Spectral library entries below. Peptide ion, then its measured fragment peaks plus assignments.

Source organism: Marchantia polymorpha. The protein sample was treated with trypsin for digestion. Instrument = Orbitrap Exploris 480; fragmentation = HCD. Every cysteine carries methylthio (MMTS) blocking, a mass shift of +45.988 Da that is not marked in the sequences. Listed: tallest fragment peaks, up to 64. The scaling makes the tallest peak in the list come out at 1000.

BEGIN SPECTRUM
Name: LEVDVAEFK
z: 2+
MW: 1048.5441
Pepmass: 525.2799
#mz	RA	assignment
120.080	102	immonium F
129.054	33
129.102	160	y(1)-H2O
130.086	73	y(1)-NH3
131.070	89
136.076	37
143.118	47	int. VA-CO
147.113	188	y(1)
149.026	25
149.080	72
159.076	45
161.092	34
166.053	218
171.113	58	int. VA
173.128	157
177.087	72
180.102	34
183.113	58
187.107	64	int. VD-CO
197.128	76
199.180	77
201.087	92	int. AE
201.106	29
201.123	131
205.107	45
215.102	116	int. VD
215.139	1000	a(2)
223.117	31
227.175	49
243.133	705	b(2)
244.165	106
258.144	41
261.125	29
265.122	40
276.170	47	y(2)-H2O
276.602	107
286.140	83	int. DVA
294.181	472	y(2)
300.154	102	int. VAE
314.170	109	int. VDV
326.134	40	int. EVD-H2O
344.145	66	int. EVD
348.155	28	int. AEF
385.206	76	int. VDVA
397.208	33
405.212	147	y(3)-H2O
415.182	179	int. DVAE
423.223	180	y(3)
425.204	29
443.213	49	int. EVDV
486.254	29
494.260	272	y(4)
496.241	46
514.250	104
562.249	42
593.330	238	y(5)
623.300	28
690.345	42	y(6)-H2O
708.355	396	y(6)
724.344	55
807.423	551	y(7)
821.394	67
918.460	50	y(8)-H2O
936.466	210	y(8)
END SPECTRUM
Match confidence: 0.99

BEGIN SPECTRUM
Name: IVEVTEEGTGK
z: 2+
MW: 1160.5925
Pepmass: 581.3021
#mz	RA	assignment
120.081	23
129.102	72	y(1)-H2O
130.086	25	y(1)-NH3
136.076	25
147.113	41	y(1)
175.119	22
183.113	53	int. VT-H2O
185.091	11
185.156	12
185.165	1000	a(2)
186.124	28	y(2)-H2O
201.123	145	int. VT
204.134	75	y(2)
211.108	18	int. VE-H2O
213.087	18	int. TE-H2O
213.159	418	b(2)
229.118	117	int. VE
231.097	42	int. TE
262.151	56
294.145	14
305.181	89	y(3)
312.156	37	int. EVT-H2O
314.207	15	a(3)
316.114	20	int. EEG
328.186	20	int. VEV
330.166	23	int. EVT
342.201	136	b(3)
342.227	11
344.193	27	y(4)-H2O
360.139	43	int. TEE
361.172	11	y(7)^2
362.203	236	y(4)
417.162	13	int. TEEG
423.188	14
435.736	14
441.195	18
455.223	16
459.209	20	int. EVTE
473.234	65	y(5)-H2O
482.188	13
491.245	176	y(5)
500.199	18
518.207	14
557.217	15
564.239	11
584.269	13
588.251	14
599.267	15
602.279	37	y(6)-H2O
620.287	111	y(6)
627.261	14
645.272	19
703.325	50	y(7)-H2O
721.335	381	y(7)
728.309	22
746.316	11
802.397	28	y(8)-H2O
820.403	265	y(8)
913.425	30
931.435	140	y(9)-H2O
949.342	14
949.446	654	y(9)
1030.506	13	y(10)-H2O
1048.515	137	y(10)
END SPECTRUM
Match confidence: 0.99

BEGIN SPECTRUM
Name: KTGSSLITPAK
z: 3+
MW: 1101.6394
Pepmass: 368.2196
#mz	RA	assignment
129.102	400	y(1)-H2O
130.086	159	y(1)-NH3
136.075	83
141.102	113	int. PA-CO
142.123	27
147.113	400	y(1)
153.102	62
155.081	32
158.105	73	y(3)^2
159.076	45	int. TG
169.097	152	int. PA
171.113	180	int. TP-CO
173.128	34
175.119	26
187.108	34
187.144	89	int. IT-CO
197.164	32
199.107	139	int. TP
200.139	62	y(2)-H2O
208.629	49	y(4)^2
213.110	58
214.082	26
215.139	77	int. IT
218.150	340	y(2)
221.624	108
242.113	41
249.159	54
252.134	56
270.144	120	b(3)-NH3
288.155	34	int. SSL
297.119	27
297.191	55	y(3)-H2O
315.129	67
315.202	1000	y(3)
327.167	28
333.140	37	int. TGSS
345.176	47	int. GSSL
356.193	40	b(4)-H2O
372.223	104
373.207	89
374.201	57	b(4)
398.239	106	y(4)-H2O
408.186	28
410.203	27
416.249	582	y(4)
425.213	116
426.195	27
426.236	51
428.213	47
433.240	29	a(5)
443.224	194	b(5)-H2O
446.224	27
460.239	66
461.234	288	b(5)
511.324	77	y(5)-H2O
528.313	31
529.335	171	y(5)
538.296	65
546.323	129	a(6)
556.308	167	b(6)-H2O
574.318	453	b(6)
623.302	70
659.407	29	a(7)
687.403	53	b(7)
END SPECTRUM
Match confidence: 0.99

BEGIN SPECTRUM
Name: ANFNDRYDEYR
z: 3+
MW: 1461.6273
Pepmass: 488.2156
#mz	RA	assignment
120.081	446	immonium F
136.075	302	immonium Y
141.066	477
152.034	55
158.092	208	a(2)
169.060	351	b(2)-NH3
175.119	353	y(1)
186.087	342	b(2)
187.144	50
189.086	78
206.092	35
217.081	46
217.097	98
232.140	33
234.123	86	int. NF-CO
245.091	67
255.108	34
262.118	49	int. NF
288.134	52
321.155	105	y(2)-NH3
338.181	754	y(2)
385.150	49
435.198	35	int. DRY
442.699	35	y(6)-NH3^2
449.214	59	y(3)-H2O
451.211	345	y(6)^2
453.185	55
453.521	60
467.224	400	y(3)
499.720	34	y(7)-H2O^2
508.724	298	y(7)^2
513.716	50
548.720	73
557.232	118	y(8)-NH3^2
564.241	54	y(4)-H2O
565.745	458	y(8)^2
570.738	41
571.230	52
582.251	161	y(4)
630.271	39	y(9)-H2O^2
630.768	99	y(9)-NH3^2
639.280	1000	y(9)^2
644.273	116
664.269	77
678.782	35
679.273	243
687.788	464	y(10)-NH3^2
696.301	448	y(10)^2
701.785	82
745.314	204	y(5)
759.421	64
761.375	54
793.309	71
811.334	173
847.507	70
908.353	95
912.383	39
925.379	72
940.376	197
999.414	87	y(7)-NH3
1037.396	85
1054.423	50
1103.440	37
1113.461	75	y(8)-NH3
END SPECTRUM
Match confidence: 0.99